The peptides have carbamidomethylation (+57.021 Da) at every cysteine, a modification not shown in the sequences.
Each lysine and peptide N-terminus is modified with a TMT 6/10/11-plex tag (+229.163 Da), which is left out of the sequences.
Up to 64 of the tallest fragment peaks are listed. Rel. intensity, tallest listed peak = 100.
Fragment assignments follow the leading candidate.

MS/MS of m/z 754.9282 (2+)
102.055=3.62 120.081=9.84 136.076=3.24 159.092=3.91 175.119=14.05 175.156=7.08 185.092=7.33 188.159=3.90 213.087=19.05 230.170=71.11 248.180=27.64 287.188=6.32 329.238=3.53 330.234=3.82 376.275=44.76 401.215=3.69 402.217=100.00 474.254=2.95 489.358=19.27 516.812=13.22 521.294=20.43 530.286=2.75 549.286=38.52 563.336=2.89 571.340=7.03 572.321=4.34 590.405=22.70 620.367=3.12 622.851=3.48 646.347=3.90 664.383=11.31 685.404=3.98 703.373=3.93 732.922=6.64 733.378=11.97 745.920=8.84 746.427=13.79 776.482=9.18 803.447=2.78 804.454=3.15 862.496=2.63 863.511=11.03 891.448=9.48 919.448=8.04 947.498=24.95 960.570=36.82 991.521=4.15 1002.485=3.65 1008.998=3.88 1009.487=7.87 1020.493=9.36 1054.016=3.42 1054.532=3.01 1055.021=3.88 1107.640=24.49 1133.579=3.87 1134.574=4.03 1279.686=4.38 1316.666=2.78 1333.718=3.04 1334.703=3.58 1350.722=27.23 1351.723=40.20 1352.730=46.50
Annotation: [(376.275, "y1"), (489.358, "y2"), (590.405, "y3"), (776.482, "y4"), (863.511, "y5"), (960.570, "y6"), (1107.640, "y7"), (287.188, "b1"), (402.217, "b2"), (549.286, "b3"), (733.378, "b5"), (919.448, "b6"), (1020.493, "b7"), (1133.579, "b8"), (1002.485, "b7-H2O"), (521.294, "a3"), (891.448, "a6"), (745.920, "parent-H2O²⁺"), (185.092, "int(PS)"), (401.215, "int(WTL)"), (120.081, "imm(F)"), (159.092, "imm(W)"), (230.170, "tag ion"), (746.427, "parent-H2O²⁺ iso1"), (1134.574, "b8 iso1")]
Proposed peptide: GDFPSWTLK (secure, 99%)
Formula: C66[13C]8H111N13[15N]2O18
Theoretical neutral mass: 1507.8441 Da
Matched intensity: 59%
Species: Qipengyuania flava
Residues the ladder does not order: none
Likely co-fragmented peptide: YGITPTEPDIPFGQTIER (3+, m/z 755.07): y1 175.119, b3 563.336, y5 646.347, b4 664.383, y6 703.373, y8 947.498, b7 991.521

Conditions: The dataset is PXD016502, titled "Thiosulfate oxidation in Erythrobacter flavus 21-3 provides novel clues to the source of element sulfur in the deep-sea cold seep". The sample is from Qipengyuania flava. Sample details: strain: 21-3; genome: CP032228; material: cells; genotype: wild type; medium: 2216E marine broth in artificial seawater. The peptides come from proteins digested with trypsin. Measured on Q Exactive Plus (HCD).